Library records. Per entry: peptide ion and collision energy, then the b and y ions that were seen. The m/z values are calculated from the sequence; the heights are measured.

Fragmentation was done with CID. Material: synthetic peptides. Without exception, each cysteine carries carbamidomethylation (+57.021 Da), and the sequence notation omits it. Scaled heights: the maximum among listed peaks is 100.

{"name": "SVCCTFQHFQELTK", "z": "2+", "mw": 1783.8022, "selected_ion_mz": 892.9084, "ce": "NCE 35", "msms": [[347.14, 5, "b3"], [361.24, 9, "y3"], [451.74, 1, "y7 2+"], [490.29, 12, "y4"], [507.17, 2, "b4"], [584.24, 1, "b9 2+"], [589.30, 1, "y9 2+"], [608.22, 1, "b5"], [618.35, 10, "y5"], [648.27, 3, "b10 2+"], [712.79, 6, "b11 2+"], [719.84, 17, "y11 2+"], [755.29, 4, "b6"], [765.41, 33, "y6"], [769.33, 3, "b12 2+"], [799.86, 100, "y12 2+"], [819.86, 11, "b13 2+"], [849.39, 10, "y13 2+"], [902.47, 28, "y7"], [1020.40, 15, "b8"], [1030.53, 18, "y8"], [1167.47, 15, "b9"], [1177.60, 22, "y9"], [1278.65, 14, "y10"], [1295.53, 15, "b10"], [1424.57, 18, "b11"], [1438.68, 11, "y11"], [1537.66, 19, "b12"], [1598.71, 3, "y12"], [1638.70, 4, "b13"]]}

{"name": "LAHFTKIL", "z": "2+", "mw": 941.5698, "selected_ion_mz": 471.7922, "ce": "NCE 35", "msms": [[132.10, 1, "y1"], [185.13, 1, "b2"], [235.13, 1, "b4 2+"], [245.19, 6, "y2"], [311.20, 1, "y5 2+"], [322.19, 11, "b3"], [349.70, 3, "b6 2+"], [373.28, 2, "y3"], [379.73, 100, "y6 2+"], [406.24, 52, "b7 2+"], [415.25, 17, "y7 2+"], [474.33, 1, "y4"], [570.30, 4, "b5"], [621.40, 14, "y5"], [698.40, 14, "b6"], [758.46, 4, "y6"], [811.48, 8, "b7"], [829.49, 1, "y7"]]}

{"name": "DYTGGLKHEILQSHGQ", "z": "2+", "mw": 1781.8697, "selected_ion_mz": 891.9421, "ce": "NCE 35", "msms": [[279.10, 1, "b2"], [341.16, 11, "y3"], [380.15, 2, "b3"], [428.19, 14, "y4"], [436.72, 1, "b8 2+"], [437.17, 1, "b4"], [456.23, 1, "y8 2+"], [494.19, 4, "b5"], [556.25, 10, "y5"], [588.81, 3, "y10 2+"], [607.27, 13, "b6"], [614.32, 2, "b11 2+"], [645.35, 2, "y11 2+"], [669.33, 29, "y6"], [673.86, 4, "y12 2+"], [678.35, 5, "b12 2+"], [702.37, 15, "y13 2+"], [721.87, 5, "b13 2+"], [735.37, 12, "b7"], [752.90, 24, "y14 2+"], [782.42, 21, "y7"], [790.40, 69, "b14 2+"], [818.91, 61, "b15 2+"], [834.43, 100, "y15 2+"], [872.43, 4, "b8"], [911.46, 15, "y8"], [1001.47, 20, "b9"], [1048.52, 57, "y9"], [1114.55, 38, "b10"], [1176.61, 21, "y10"], [1227.64, 32, "b11"], [1289.70, 5, "y11"], [1346.72, 4, "y12"], [1355.70, 45, "b12"], [1403.74, 4, "y13"], [1442.73, 19, "b13"], [1504.79, 2, "y14"], [1579.79, 1, "b14"], [1636.81, 1, "b15"]]}

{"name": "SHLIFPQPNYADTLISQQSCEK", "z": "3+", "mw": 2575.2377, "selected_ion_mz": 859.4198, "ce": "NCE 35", "msms": [[262.11, 1, "y4 2+"], [276.16, 4, "y2"], [326.14, 1, "y5 2+"], [338.18, 3, "b3"], [348.20, 4, "b6 2+"], [390.17, 1, "y6 2+"], [412.23, 2, "b7 2+"], [436.19, 14, "y3"], [451.27, 5, "b4"], [490.23, 4, "y8 2+"], [523.22, 31, "y4"], [546.77, 1, "y9 2+"], [597.30, 6, "y10 2+"], [598.33, 19, "b5"], [599.31, 8, "b10 2+"], [651.28, 17, "y5"], [690.33, 5, "y12 2+"], [692.34, 3, "b12 2+"], [695.39, 11, "b6"], [742.86, 28, "b13 2+"], [771.86, 10, "y13 2+"], [779.34, 25, "y6"], [799.40, 100, "b14 2+"], [823.45, 35, "b7"], [828.88, 13, "y14 2+"], [866.37, 27, "y7"], [877.41, 16, "y15 2+"], [899.46, 19, "b16 2+"], [920.50, 2, "b8"], [941.44, 3, "y16 2+"], [963.49, 22, "b17 2+"], [979.45, 49, "y8"], [989.96, 22, "y17 2+"], [1027.52, 70, "b18 2+"], [1034.54, 7, "b9"], [1063.50, 17, "y18 2+"], [1071.04, 22, "b19 2+"], [1092.54, 6, "y9"], [1151.05, 11, "b20 2+"], [1176.58, 6, "y20 2+"], [1193.58, 5, "y10"], [1197.61, 5, "b10"], [1215.57, 22, "b21 2+"], [1268.64, 4, "b11"], [1308.61, 3, "y11"], [1379.65, 2, "y12"], [1383.67, 1, "b12"], [1484.72, 1, "b13"], [1597.80, 2, "b14"], [1710.89, 1, "b15"], [1753.81, 1, "y15"]]}

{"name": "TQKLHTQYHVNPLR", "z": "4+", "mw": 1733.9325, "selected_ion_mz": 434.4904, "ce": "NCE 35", "msms": [[175.12, 6, "y1"], [193.13, 5, "y3 2+"], [203.46, 1, "b5 3+"], [230.11, 18, "b2"], [237.14, 1, "b6 3+"], [250.15, 3, "y4 2+"], [279.82, 3, "b7 3+"], [288.20, 3, "y2"], [299.69, 15, "y5 2+"], [304.68, 6, "b5 2+"], [334.18, 4, "b8 3+"], [342.85, 2, "y8 3+"], [355.20, 3, "b6 2+"], [358.21, 2, "b3"], [368.22, 9, "y6 2+"], [376.54, 16, "y9 3+"], [379.86, 12, "b9 3+"], [385.26, 82, "y3"], [412.89, 18, "b10 3+"], [419.23, 35, "b7 2+"], [422.22, 12, "y10 3+"], [449.75, 8, "y7 2+"], [450.90, 36, "b11 3+"], [459.92, 15, "y11 3+"], [471.29, 3, "b4"], [483.25, 3, "b12 3+"], [499.30, 47, "y4"], [502.62, 100, "y12 3+"], [513.78, 3, "y8 2+"], [520.95, 5, "b13 3+"], [545.30, 13, "y13 3+"], [564.30, 18, "y9 2+"], [569.29, 70, "b9 2+"], [598.37, 9, "y5"], [608.35, 9, "b5"], [618.83, 9, "b10 2+"], [632.83, 5, "y10 2+"], [675.85, 6, "b11 2+"], [689.37, 3, "y11 2+"], [709.40, 1, "b6"], [724.38, 1, "b12 2+"], [735.43, 2, "y6"], [753.42, 1, "y12 2+"], [780.92, 1, "b13 2+"], [817.45, 1, "y13 2+"], [837.46, 1, "b7"], [898.49, 1, "y7"], [1000.52, 1, "b8"], [1127.60, 1, "y9"], [1137.58, 1, "b9"]]}

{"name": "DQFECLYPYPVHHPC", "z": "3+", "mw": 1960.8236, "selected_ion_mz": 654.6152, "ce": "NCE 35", "msms": [[207.08, 1, "y3 2+"], [244.09, 9, "b2"], [275.61, 1, "y4 2+"], [276.10, 2, "y2"], [325.15, 1, "y5 2+"], [373.67, 2, "y6 2+"], [391.16, 3, "b3"], [413.16, 1, "y3"], [455.21, 1, "y7 2+"], [503.73, 11, "y8 2+"], [520.20, 2, "b4"], [550.22, 2, "y4"], [585.26, 13, "y9 2+"], [641.81, 4, "y10 2+"], [649.29, 1, "y5"], [680.23, 2, "b5"], [721.82, 17, "y11 2+"], [746.34, 7, "y6"], [775.34, 2, "b12 2+"], [786.34, 28, "y12 2+"], [793.32, 4, "b6"], [843.87, 4, "b13 2+"], [859.88, 100, "y13 2+"], [892.40, 3, "b14 2+"], [909.40, 1, "y7"], [956.38, 2, "b7"], [1006.46, 5, "y8"], [1053.43, 1, "b8"], [1169.52, 1, "y9"], [1216.50, 1, "b9"], [1282.60, 1, "y10"], [1412.62, 1, "b11"], [1442.63, 1, "y11"]]}

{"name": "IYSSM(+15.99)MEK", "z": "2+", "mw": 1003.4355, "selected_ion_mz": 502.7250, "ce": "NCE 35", "msms": [[147.11, 1, "y1"], [276.16, 1, "y2"], [277.15, 24, "b2"], [321.14, 1, "y5 2+"], [364.19, 3, "b3"], [407.20, 1, "y3"], [446.18, 1, "y7 2+"], [554.23, 1, "y4"], [598.25, 1, "b5"], [641.26, 5, "y5"], [728.30, 100, "y6"], [729.29, 26, "b6"], [858.34, 3, "b7"], [891.36, 8, "y7"]]}

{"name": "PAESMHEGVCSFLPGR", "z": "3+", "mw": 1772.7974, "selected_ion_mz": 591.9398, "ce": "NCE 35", "msms": [[169.10, 5, "b2"], [175.12, 8, "y1"], [221.64, 5, "y4 2+"], [295.18, 1, "y5 2+"], [298.14, 11, "b3"], [327.14, 9, "b6 2+"], [329.19, 74, "y3"], [338.69, 2, "y6 2+"], [385.17, 4, "b4"], [391.66, 8, "b7 2+"], [418.71, 15, "y7 2+"], [420.17, 18, "b8 2+"], [442.28, 59, "y4"], [468.24, 4, "y8 2+"], [469.71, 34, "b9 2+"], [549.72, 49, "b10 2+"], [561.27, 15, "y10 2+"], [589.35, 1, "y5"], [629.80, 7, "y11 2+"], [653.27, 23, "b6"], [666.77, 24, "b12 2+"], [676.38, 52, "y6"], [695.32, 3, "y12 2+"], [723.31, 23, "b13 2+"], [738.84, 30, "y13 2+"], [771.84, 3, "b14 2+"], [782.31, 7, "b7"], [803.36, 100, "y14 2+"], [836.41, 50, "y7"], [838.88, 58, "y15 2+"], [839.34, 58, "b8"], [935.48, 3, "y8"], [938.40, 20, "b9"], [992.50, 10, "y9"], [1121.54, 3, "y10"], [1185.47, 3, "b11"], [1258.60, 1, "y11"], [1332.53, 1, "b12"]]}

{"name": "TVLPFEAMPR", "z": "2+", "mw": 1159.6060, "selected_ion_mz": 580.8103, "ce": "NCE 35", "msms": [[175.12, 8, "y1"], [201.12, 23, "b2"], [272.17, 5, "y2"], [302.15, 1, "y5 2+"], [314.21, 27, "b3"], [375.68, 3, "y6 2+"], [403.21, 6, "y3"], [411.26, 2, "b4"], [424.21, 34, "y7 2+"], [474.25, 4, "y4"], [480.75, 88, "y8 2+"], [530.29, 2, "y9 2+"], [558.33, 13, "b5"], [603.29, 4, "y5"], [687.37, 3, "b6"], [750.36, 3, "y6"], [758.41, 41, "b7"], [847.41, 100, "y7"], [889.45, 5, "b8"], [960.50, 34, "y8"], [986.50, 6, "b9"]]}

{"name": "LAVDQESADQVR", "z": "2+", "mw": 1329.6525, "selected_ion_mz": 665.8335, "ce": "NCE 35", "msms": [[274.19, 14, "y2"], [284.20, 11, "b3"], [338.17, 1, "y6 2+"], [399.22, 19, "b4"], [402.25, 25, "y3"], [466.73, 7, "y8 2+"], [517.27, 48, "y4"], [524.24, 10, "y9 2+"], [527.28, 16, "b5"], [573.77, 98, "y10 2+"], [588.31, 39, "y5"], [609.29, 15, "y11 2+"], [656.33, 62, "b6"], [675.34, 100, "y6"], [743.36, 9, "b7"], [804.38, 64, "y7"], [814.39, 18, "b8"], [929.42, 15, "b9"], [932.44, 44, "y8"], [1047.47, 84, "y9"], [1057.48, 14, "b10"], [1146.54, 21, "y10"], [1156.55, 27, "b11"], [1217.58, 1, "y11"]]}

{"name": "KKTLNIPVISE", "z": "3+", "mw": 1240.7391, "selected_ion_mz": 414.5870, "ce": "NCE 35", "msms": [[129.10, 1, "b2 2+"], [148.06, 14, "y1"], [235.09, 38, "y2"], [236.17, 4, "b4 2+"], [257.20, 1, "b2"], [293.19, 1, "b5 2+"], [348.18, 3, "y3"], [349.73, 2, "b6 2+"], [358.24, 1, "b3"], [398.26, 2, "b7 2+"], [447.24, 1, "y4"], [447.79, 8, "b8 2+"], [471.33, 1, "b4"], [504.33, 100, "b9 2+"], [544.30, 1, "y5"], [547.85, 71, "b10 2+"], [557.33, 1, "y10 2+"], [585.37, 1, "b5"], [657.38, 1, "y6"], [698.46, 1, "b6"], [771.42, 1, "y7"], [795.51, 1, "b7"], [884.51, 1, "y8"], [894.58, 1, "b8"], [1007.66, 1, "b9"]]}

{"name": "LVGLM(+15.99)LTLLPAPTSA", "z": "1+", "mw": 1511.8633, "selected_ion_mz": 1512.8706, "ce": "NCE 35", "msms": [[446.22, 1, "y5"], [530.30, 1, "b5"], [543.28, 6, "y6"], [643.38, 2, "b6"], [656.36, 22, "y7"], [744.43, 6, "b7"], [769.45, 5, "y8"], [857.52, 35, "b8"], [870.49, 5, "y9"], [970.60, 100, "b9"], [983.58, 2, "y10"], [1067.65, 3, "b10"], [1130.61, 2, "y11"], [1138.69, 40, "b11"], [1235.74, 1, "b12"], [1243.70, 1, "y12"], [1300.72, 5, "y13"], [1336.79, 8, "b13"], [1399.79, 1, "y14"], [1423.82, 9, "b14"]]}